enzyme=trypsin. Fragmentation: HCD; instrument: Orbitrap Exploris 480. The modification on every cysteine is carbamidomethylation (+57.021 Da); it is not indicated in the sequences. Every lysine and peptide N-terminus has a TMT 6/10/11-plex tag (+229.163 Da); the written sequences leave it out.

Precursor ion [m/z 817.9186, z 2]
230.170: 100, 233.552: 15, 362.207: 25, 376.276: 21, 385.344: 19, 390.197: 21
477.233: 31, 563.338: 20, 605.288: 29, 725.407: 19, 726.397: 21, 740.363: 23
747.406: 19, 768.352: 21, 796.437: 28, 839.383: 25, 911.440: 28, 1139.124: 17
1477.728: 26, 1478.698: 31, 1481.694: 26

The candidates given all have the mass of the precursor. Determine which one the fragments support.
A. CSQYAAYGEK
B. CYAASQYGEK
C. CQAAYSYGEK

Option A, CSQYAAYGEK. Count the b and y ions that match: 8 for A, 3 for B and 3 for C.

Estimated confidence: very high
Peak annotations: tag ion 230.170 | a1 362.207 | y1 376.276 | b1 390.197 | b2 477.233 | b3 605.288 | y4 725.407 | b4 768.352 | y5 796.437 | b5 839.383